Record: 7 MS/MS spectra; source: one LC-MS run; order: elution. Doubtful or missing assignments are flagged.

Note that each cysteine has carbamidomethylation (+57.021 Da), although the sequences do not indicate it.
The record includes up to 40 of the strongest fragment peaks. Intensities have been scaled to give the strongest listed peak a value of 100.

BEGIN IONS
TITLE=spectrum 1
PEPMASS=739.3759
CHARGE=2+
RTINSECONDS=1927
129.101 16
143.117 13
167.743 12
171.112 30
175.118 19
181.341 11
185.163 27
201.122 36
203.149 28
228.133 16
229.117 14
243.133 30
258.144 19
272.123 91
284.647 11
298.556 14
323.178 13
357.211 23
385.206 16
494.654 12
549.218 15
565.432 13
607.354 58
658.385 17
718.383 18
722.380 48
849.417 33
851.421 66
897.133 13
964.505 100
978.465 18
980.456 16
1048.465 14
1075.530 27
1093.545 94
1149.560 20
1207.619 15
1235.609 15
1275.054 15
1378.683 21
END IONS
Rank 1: VGDIELEDFK[Dimethyl]ER
Confidence: 70%
Also possible: VGDIELEDFKER[Dimethyl] [20%]
Annotation for the first candidate:
175.12: y1+
607.35: y4+
722.38: y5+
851.42: y6+
964.51: y7+
1093.55: y8+
1378.68: y11+
272.12: b3+
385.21: b4+
1075.53: y8-H2O+
129.10: a2+
357.21: a4+
201.12: internal DI-CO
229.12: internal DI
243.13: internal IE

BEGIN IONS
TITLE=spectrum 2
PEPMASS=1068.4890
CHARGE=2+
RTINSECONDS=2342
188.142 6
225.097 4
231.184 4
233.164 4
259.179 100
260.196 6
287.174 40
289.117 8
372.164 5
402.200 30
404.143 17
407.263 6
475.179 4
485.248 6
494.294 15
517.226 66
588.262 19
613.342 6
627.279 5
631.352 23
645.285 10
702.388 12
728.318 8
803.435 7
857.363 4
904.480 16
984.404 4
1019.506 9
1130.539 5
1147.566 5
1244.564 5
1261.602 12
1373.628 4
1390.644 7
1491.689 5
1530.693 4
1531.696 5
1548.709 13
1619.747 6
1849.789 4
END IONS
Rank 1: [Delta:H(2)C(2)]-IFDDAGTENQDTTAHSFLK
Confidence: 85%
Annotation:
260.20: y2+
407.26: y3+
494.29: y4+
631.35: y5+
702.39: y6+
803.44: y7+
904.48: y8+
1019.51: y9+
1147.57: y10+
1261.60: y11+
1390.64: y12+
1491.69: y13+
1548.71: y14+
1619.75: y15+
1849.79: y17+
287.17: b2+
402.20: b3+
517.23: b4+
588.26: b5+
645.29: b6+
613.34: y5-H2O+
1130.54: y10-NH3+
1373.63: y12-NH3+
1530.69: y14-H2O+
1531.70: y14-NH3+
627.28: b6-H2O+
728.32: b7-H2O+
857.36: b8-H2O+
259.18: a2+
225.10: internal HS
372.16: internal HSF
485.25: internal HSFL

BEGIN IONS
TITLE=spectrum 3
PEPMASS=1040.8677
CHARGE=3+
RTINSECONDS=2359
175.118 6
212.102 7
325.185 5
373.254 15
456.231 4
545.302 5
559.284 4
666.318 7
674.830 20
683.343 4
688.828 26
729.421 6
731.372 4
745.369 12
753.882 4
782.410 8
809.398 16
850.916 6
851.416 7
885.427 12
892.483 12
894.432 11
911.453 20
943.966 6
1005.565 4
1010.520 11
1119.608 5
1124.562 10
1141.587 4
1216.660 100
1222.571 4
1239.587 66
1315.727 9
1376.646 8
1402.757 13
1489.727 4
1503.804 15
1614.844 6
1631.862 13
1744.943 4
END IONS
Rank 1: [Delta:H(2)C(2)]-ISDRGQVEVNDHLQTSVPNIYAIGDVVR
Confidence: 90%
Annotation:
175.12: y1+
373.25: y3+
545.30: y5+
729.42: y7+
892.48: y8+
1005.57: y9+
1119.61: y10+
1216.66: y11+
1315.73: y12+
1402.76: y13+
1503.80: y14+
1631.86: y15+
1744.94: y16+
683.34: b6+
782.41: b7+
911.45: b8+
456.23: b8++
1010.52: b9+
1124.56: b10+
1239.59: b11+
1376.65: b12+
688.83: b12++
1489.73: b13+
745.37: b13++
809.40: b14++
1614.84: y15-NH3+
666.32: b6-NH3+
894.43: b8-NH3+
1222.57: b11-NH3+
850.92: b15-H2O++
943.97: b17-H2O++
212.10: internal PN
325.19: internal PNI
559.28: internal PNIYA
851.42: b15-H2O++ 13C

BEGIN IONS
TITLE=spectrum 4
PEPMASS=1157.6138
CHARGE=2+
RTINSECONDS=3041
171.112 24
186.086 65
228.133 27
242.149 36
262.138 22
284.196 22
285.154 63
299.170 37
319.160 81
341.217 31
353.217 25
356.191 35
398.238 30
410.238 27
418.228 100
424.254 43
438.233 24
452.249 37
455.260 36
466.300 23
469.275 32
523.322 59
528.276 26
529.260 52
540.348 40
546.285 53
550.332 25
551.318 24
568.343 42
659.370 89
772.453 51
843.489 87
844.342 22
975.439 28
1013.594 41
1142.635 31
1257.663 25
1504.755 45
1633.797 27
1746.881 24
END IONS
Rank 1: LGIGQVIEGW[Trp->Kynurenin]DEGIALLQVGDK
Confidence: 90%
Annotation:
262.14: y2+
319.16: y3+
418.23: y4+
546.29: y5+
659.37: y6+
772.45: y7+
843.49: y8+
1013.59: y10+
1142.64: y11+
1257.66: y12+
1504.76: y14+
1633.80: y15+
1746.88: y16+
171.11: b2+
284.20: b3+
341.22: b4+
469.28: b5+
568.34: b6+
528.28: y5-H2O+
529.26: y5-NH3+
452.25: b5-NH3+
550.33: b6-H2O+
551.32: b6-NH3+
540.35: a6+
186.09: internal GQ
228.13: internal QV
242.15: internal LQ
285.15: internal GQV
299.17: internal IGQ
356.19: internal GIGQ
398.24: internal IGQV

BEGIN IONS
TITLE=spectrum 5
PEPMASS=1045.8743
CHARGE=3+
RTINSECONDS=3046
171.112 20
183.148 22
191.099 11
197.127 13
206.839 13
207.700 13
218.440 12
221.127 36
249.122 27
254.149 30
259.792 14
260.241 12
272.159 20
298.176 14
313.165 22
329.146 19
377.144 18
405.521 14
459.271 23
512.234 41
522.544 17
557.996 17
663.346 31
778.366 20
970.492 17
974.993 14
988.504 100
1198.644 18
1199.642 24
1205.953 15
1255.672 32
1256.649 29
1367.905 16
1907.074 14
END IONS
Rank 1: AVTFFNDVLSFTPVTQLGPIPLDADW[Oxidation]KK
Confidence: 40%
Annotation:
663.35: y5+
778.37: y6+
988.50: y8+
1198.64: y10+
1255.67: y11+
171.11: b2+
272.16: b3+
459.27: y3-H2O+
970.49: y8-H2O+
254.15: b3-H2O+
298.18: internal TPV
329.15: internal NDV
377.14: internal FND
512.23: internal PLDAD
1199.64: y10+ 13C

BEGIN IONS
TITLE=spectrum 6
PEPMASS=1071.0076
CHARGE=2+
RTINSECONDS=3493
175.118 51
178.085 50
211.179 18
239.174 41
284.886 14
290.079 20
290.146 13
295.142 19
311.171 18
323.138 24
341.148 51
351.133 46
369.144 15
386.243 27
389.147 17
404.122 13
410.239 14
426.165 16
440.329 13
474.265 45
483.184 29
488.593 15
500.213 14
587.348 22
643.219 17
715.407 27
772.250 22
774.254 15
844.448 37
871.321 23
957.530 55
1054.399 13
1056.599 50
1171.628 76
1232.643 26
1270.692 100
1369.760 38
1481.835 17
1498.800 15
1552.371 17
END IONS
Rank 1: [Acetyl]-YYGGCEVVDVIEQIAIDR
Confidence: 85%
Annotation:
175.12: y1+
290.15: y2+
474.27: y4+
587.35: y5+
715.41: y6+
844.45: y7+
957.53: y8+
1056.60: y9+
1171.63: y10+
1270.69: y11+
1369.76: y12+
1498.80: y13+
369.14: b2+
426.17: b3+
483.18: b4+
643.22: b5+
772.25: b6+
871.32: b7+
351.13: b2-H2O+
178.09: a1+
341.15: a2+
290.08: internal CE
389.15: internal CEV
404.12: internal GGCE

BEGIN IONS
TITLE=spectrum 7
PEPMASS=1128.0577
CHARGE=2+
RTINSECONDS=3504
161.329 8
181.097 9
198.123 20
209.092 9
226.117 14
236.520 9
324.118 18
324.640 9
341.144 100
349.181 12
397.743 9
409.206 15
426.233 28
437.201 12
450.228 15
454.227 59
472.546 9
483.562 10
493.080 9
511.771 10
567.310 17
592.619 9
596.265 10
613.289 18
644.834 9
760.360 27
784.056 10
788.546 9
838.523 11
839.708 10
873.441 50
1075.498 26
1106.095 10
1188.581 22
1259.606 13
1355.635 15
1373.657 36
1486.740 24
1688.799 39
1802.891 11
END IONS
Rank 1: [Delta:H(2)C(2)]-QADLISDINALSDIFYTSSR
Confidence: 90%
Annotation:
349.18: y3+
450.23: y4+
613.29: y5+
760.36: y6+
873.44: y7+
1075.50: y9+
1188.58: y10+
1373.66: y12+
1486.74: y13+
1688.80: y15+
226.12: b2+
341.14: b3+
454.23: b4+
567.31: b5+
596.27: y5-NH3+
209.09: b2-NH3+
324.12: b3-NH3+
437.20: b4-NH3+
198.12: a2+
426.23: a4+

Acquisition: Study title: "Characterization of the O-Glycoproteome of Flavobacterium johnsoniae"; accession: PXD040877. Material from Flavobacterium johnsoniae UW101 was analysed. Protein cleavage by trypsin. Mass spectrometer: Orbitrap Fusion Lumos.